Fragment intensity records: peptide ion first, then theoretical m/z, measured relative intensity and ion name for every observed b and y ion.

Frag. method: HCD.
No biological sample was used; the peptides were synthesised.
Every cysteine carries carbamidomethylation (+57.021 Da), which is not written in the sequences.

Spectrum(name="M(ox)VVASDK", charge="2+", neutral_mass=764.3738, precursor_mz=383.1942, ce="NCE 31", peaks=[(147.113, 28, "y_1+"), (247.111, 27, "b_2+"), (260.142, 5, "y_5++"), (262.140, 12, "y_2+"), (346.180, 12, "b_3+"), (349.172, 39, "y_3+"), (420.209, 65, "y_4+"), (519.277, 100, "y_5+"), (618.346, 18, "y_6+"), (619.276, 1, "b_6+")])

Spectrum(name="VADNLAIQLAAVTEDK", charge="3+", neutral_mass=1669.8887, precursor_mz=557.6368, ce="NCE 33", peaks=[(147.113, 10, "y_1+"), (171.113, 15, "b_2+"), (262.140, 37, "y_2+"), (286.140, 5, "b_3+"), (367.190, 6, "y_7++"), (391.182, 15, "y_3+"), (400.183, 33, "b_4+"), (492.230, 70, "y_4+"), (513.267, 27, "b_5+"), (584.304, 55, "b_6+"), (591.298, 46, "y_5+"), (662.336, 82, "y_6+"), (697.388, 14, "b_7+"), (733.373, 100, "y_7+"), (825.446, 23, "b_8+"), (846.457, 57, "y_8+"), (938.531, 5, "b_9+"), (974.515, 19, "y_9+"), (1087.599, 10, "y_10+"), (1158.636, 5, "y_11+")])

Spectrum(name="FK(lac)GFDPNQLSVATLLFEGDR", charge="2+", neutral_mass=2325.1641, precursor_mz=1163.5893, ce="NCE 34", peaks=[(175.119, 98, "y_1+"), (347.167, 34, "y_3+"), (348.192, 52, "b_2+"), (405.213, 50, "b_3+"), (476.210, 41, "y_4+"), (623.278, 34, "y_5+"), (1021.531, 36, "y_9+"), (1120.600, 56, "y_10+"), (1207.632, 86, "y_11+"), (1320.716, 67, "y_12+"), (1659.870, 100, "y_15+")])

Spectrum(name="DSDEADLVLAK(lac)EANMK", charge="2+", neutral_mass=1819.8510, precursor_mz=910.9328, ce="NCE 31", peaks=[(147.113, 25, "y_1+"), (203.066, 15, "b_2+"), (278.153, 15, "y_2+"), (318.093, 34, "b_3+"), (392.196, 36, "y_3+"), (447.136, 33, "b_4+"), (463.233, 43, "y_4+"), (488.760, 1, "y_8++"), (518.173, 24, "b_5+"), (592.276, 40, "y_5+"), (633.200, 34, "b_6+"), (746.284, 32, "b_7+"), (792.392, 33, "y_6+"), (845.352, 17, "b_8+"), (863.429, 65, "y_7+"), (958.436, 3, "b_9+"), (976.513, 100, "y_8+"), (1029.474, 3, "b_10+"), (1075.582, 45, "y_9+"), (1188.666, 16, "y_10+"), (1229.590, 4, "b_11+"), (1303.693, 22, "y_11+"), (1358.632, 1, "b_12+"), (1374.730, 11, "y_12+")])

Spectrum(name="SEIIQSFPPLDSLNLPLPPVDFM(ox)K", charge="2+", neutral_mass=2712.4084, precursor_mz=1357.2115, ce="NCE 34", peaks=[(147.113, 4, "y_1+"), (217.082, 48, "b_2+"), (294.148, 9, "y_2+"), (330.166, 56, "b_3+"), (441.217, 8, "y_3+"), (443.250, 16, "b_4+"), (556.244, 6, "y_4+"), (571.309, 4, "b_5+"), (658.341, 4, "b_6+"), (752.365, 7, "y_6+"), (849.417, 100, "y_7+"), (955.011, 5, "y_17++"), (962.502, 3, "y_8+"), (1059.554, 25, "y_9+"), (1172.638, 6, "y_10+"), (1909.014, 5, "y_17+")])